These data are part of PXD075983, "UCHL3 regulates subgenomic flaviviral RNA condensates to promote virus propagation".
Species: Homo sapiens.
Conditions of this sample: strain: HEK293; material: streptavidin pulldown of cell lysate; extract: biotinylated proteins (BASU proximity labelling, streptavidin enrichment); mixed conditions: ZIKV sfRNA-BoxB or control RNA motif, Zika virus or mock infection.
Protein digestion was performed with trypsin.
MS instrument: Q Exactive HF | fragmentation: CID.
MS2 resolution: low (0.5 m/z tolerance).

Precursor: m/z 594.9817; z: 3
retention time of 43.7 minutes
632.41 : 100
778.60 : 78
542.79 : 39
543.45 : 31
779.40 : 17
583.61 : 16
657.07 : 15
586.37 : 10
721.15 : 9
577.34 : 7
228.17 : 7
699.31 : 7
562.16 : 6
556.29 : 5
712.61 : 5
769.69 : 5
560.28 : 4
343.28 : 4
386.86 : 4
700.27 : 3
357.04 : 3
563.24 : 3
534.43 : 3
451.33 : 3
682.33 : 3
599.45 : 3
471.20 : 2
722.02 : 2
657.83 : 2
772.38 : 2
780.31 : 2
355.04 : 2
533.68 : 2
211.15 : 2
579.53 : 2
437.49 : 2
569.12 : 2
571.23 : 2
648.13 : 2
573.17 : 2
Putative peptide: VQDQDLPNTPHSK[TMTpro]
ID confidence: very high
Modified residues: a TMTpro tag on K13
Formula: C70[13C]7H124N20[15N]2O26
Error: +0.0 ppm
Share of listed intensity explained: 44%
Bonds covered: 7 of 12
From protein: Desmocollin-1 (DSC1, Q08554)
Residues: 377-389
Matched peaks: y1 at 451.33, y4 at 772.38, y7^2 at 542.79, y8^2 at 599.45, y9^2 at 657.07, y10^2 at 721.15, y11^2 at 778.60, b2 at 228.17, b3 at 343.28, b4 at 471.20, b5 at 586.37, b6 at 699.31, b2-NH3 at 211.15, b6 13C at 700.27